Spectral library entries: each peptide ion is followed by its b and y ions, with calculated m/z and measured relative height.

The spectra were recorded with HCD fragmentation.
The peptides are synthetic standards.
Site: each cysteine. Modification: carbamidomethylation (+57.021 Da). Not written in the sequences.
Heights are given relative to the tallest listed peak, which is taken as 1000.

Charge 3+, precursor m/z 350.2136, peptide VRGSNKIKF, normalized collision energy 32
"166.086","821" (y(1)+)
"256.177","286" (b(2)+)
"268.184","71" (y(4)++)
"294.181","893" (y(2)+)
"378.230","214" (b(7)++)
"400.230","714" (b(4)+)
"407.265","214" (y(3)+)
"442.277","107" (b(8)++)
"514.273","714" (b(5)+)
"535.360","107" (y(4)+)
"642.368","1000" (b(6)+)
"755.452","214" (b(7)+)

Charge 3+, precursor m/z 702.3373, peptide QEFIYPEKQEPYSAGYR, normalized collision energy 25
"175.119","20" (y(1)+)
"258.108","190" (b(2)+)
"395.204","50" (y(3)+)
"405.177","120" (b(3)+)
"407.198","220" (y(7)++)
"466.241","50" (y(4)+)
"518.261","90" (b(4)+)
"535.749","10" (y(9)++)
"553.273","140" (y(5)+)
"599.796","80" (y(10)++)
"646.812","30" (b(10)++)
"664.318","90" (y(11)++)
"681.324","30" (b(5)+)
"695.338","10" (b(11)++)
"712.844","1000" (y(12)++)
"716.336","70" (y(6)+)
"794.376","730" (y(13)++)
"813.389","540" (y(7)+)
"850.918","120" (y(14)++)
"924.452","340" (y(15)++)
"942.432","120" (y(8)+)
"988.973","40" (y(16)++)
"1035.515","20" (b(8)+)
"1070.490","80" (y(9)+)
"1198.585","20" (y(10)+)
"1292.616","20" (b(10)+)
"1424.680","30" (y(12)+)

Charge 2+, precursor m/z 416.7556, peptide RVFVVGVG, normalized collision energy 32
"175.108","50" (y(2)+)
"232.129","10" (y(3)+)
"301.195","20" (b(5)++)
"403.245","60" (b(3)+)
"502.314","360" (b(4)+)
"601.382","110" (b(5)+)
"658.404","1000" (b(6)+)

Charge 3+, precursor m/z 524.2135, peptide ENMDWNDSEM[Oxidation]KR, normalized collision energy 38
"175.119","861" (y(1)+)
"225.628","63" (y(3)++)
"244.093","367" (b(2)+)
"303.214","367" (y(2)+)
"333.666","342" (y(5)++)
"391.179","279" (y(6)++)
"448.201","595" (y(7)++)
"450.249","367" (y(3)+)
"541.240","456" (y(8)++)
"579.292","304" (y(4)+)
"598.754","329" (y(9)++)
"664.274","89" (y(10)++)
"666.324","861" (y(5)+)
"781.351","848" (y(6)+)
"895.394","1000" (y(7)+)
"1081.473","101" (y(8)+)
"1196.500","76" (y(9)+)

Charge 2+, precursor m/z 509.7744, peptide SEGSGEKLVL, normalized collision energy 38
"132.102","500" (y(1)+)
"217.082","1000" (b(2)+)
"231.170","150" (y(2)+)
"274.103","310" (b(3)+)
"361.135","40" (b(4)+)
"418.157","20" (b(5)+)
"472.349","110" (y(4)+)
"547.199","150" (b(6)+)
"658.413","40" (y(6)+)
"675.294","160" (b(7)+)
"745.445","20" (y(7)+)
"788.378","480" (b(8)+)
"802.467","100" (y(8)+)
"887.447","50" (b(9)+)

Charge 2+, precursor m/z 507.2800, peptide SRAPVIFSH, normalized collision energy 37
"156.077","1000" (y(1)+)
"243.109","350" (y(2)+)
"244.140","80" (b(2)+)
"315.178","80" (b(3)+)
"350.195","10" (y(6)++)
"390.177","90" (y(3)+)
"412.230","10" (b(4)+)
"503.261","30" (y(4)+)
"511.299","340" (b(5)+)
"624.383","380" (b(6)+)
"699.382","20" (y(6)+)
"771.451","160" (b(7)+)
"858.483","120" (b(8)+)

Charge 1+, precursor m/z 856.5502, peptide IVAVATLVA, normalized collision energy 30
"189.123","111" (y(2)+)
"213.160","403" (b(2)+)
"284.197","1000" (b(3)+)
"302.207","56" (y(3)+)
"383.265","611" (b(4)+)
"454.302","208" (b(5)+)
"555.350","708" (b(6)+)
"668.434","361" (b(7)+)